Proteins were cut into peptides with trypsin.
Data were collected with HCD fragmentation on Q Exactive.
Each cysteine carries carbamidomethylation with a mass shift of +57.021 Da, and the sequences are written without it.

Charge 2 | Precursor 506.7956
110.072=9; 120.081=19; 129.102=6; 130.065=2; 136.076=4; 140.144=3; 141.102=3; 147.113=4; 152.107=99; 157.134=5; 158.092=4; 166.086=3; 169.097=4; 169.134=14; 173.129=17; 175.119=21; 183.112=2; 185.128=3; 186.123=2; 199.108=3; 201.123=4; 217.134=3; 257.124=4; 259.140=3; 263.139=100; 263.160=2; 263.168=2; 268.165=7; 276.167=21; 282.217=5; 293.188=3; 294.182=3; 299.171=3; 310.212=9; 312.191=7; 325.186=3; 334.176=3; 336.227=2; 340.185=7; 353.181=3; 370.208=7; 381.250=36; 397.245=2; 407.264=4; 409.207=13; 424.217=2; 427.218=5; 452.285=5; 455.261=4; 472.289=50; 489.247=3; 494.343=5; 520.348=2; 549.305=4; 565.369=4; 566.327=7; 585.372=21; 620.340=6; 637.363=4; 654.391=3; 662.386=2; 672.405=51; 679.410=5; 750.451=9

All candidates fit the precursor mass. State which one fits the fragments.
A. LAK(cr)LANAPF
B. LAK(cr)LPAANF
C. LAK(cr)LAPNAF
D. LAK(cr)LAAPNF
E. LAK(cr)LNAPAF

Answer: A
The b and y ion matches total 8 for A, 4 for B, 5 for C, 5 for D and 6 for E.

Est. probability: 0.90
Marked peaks: y1 = 166.086; y2 = 263.139; y3 = 334.176; b2 = 185.128; b3 = 381.250; b5 = 565.369; b6 = 679.410; b7 = 750.451; b6-NH3 = 662.386; a2 = 157.134; ANA internal = 257.124; LAN internal = 299.171; LANA internal = 370.208; AK(cr)LA internal = 452.285; immonium F = 120.081